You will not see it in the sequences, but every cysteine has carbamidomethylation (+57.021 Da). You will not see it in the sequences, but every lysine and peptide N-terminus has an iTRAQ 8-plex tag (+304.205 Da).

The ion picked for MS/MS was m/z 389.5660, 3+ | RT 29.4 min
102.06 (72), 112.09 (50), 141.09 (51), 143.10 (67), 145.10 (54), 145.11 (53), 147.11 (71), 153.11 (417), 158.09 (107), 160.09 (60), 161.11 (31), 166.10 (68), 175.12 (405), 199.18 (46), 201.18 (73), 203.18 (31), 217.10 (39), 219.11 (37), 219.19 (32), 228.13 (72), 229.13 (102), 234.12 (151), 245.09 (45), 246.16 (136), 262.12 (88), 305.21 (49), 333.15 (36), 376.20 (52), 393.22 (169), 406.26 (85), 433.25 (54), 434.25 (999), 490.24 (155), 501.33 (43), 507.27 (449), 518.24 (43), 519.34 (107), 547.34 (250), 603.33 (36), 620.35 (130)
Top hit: ELLNFAR (99%)
Modifications: only the fixed ones | Elemental formula: C46[13C]7H87N14[15N]O14 | Theoretical neutral mass: 1165.6762 Da | Matched intensity: 74% | Cleavages seen: 6 of 6 | Protein: Water-soluble carotenoid protein (MAE_18910, B0JWN3) | Species: Microcystis aeruginosa | Observed mass: 1165.676 Da | Residues the ladder does not order: none
What each peak is:
102.06 72 immonium E
112.09 50 immonium R-17
141.09 51 none
143.10 67 none
145.10 54 none
145.11 53 none
147.11 71 none
153.11 417 none
158.09 107 y1-17
160.09 60 none
161.11 31 none
166.10 68 none
175.12 405 y1
199.18 46 none
201.18 73 none
203.18 31 none
217.10 39 none
219.11 37 int FA
219.19 32 none
228.13 72 int LN
229.13 102 y2-17
234.12 151 int NF-28
245.09 45 none
246.16 136 y2
262.12 88 int NF
305.21 49 none
333.15 36 int NFA
376.20 52 y3-17
393.22 169 y3
406.26 85 a1
433.25 54 none
434.25 999 b1
490.24 155 y4-17
501.33 43 none
507.27 449 y4
518.24 43 none
519.34 107 a2
547.34 250 b2
603.33 36 y5-17
620.35 130 y5

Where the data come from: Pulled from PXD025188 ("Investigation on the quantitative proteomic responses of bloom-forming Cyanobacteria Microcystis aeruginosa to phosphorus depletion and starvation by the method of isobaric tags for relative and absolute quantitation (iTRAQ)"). Sample: Microcystis aeruginosa. The study asks how phosphorus limitation changes the proteome of the bloom-forming cyanobacterium Microcystis aeruginosa FACHB-905 and its microcystin production. Cultures were grown for 7 days at 5.4, 0.054 or 0 mg/L phosphorus, and biological replicates were combined in one 8-plex iTRAQ experiment. The runs are the 15 SCX fractions of that single labelled mixture. Recorded for this sample: strain: FACHB-905; material: cells; medium: BG-11 with varied phosphorus; time: 7 days; mixed conditions: phosphorus 5.4 mg/L (2 replicates), 0.054 mg/L (3 replicates), 0 mg/L (3 replicates); fraction: SCX fraction 5. Protease: trypsin. How were the spectra acquired? On Q Exactive HF, using HCD.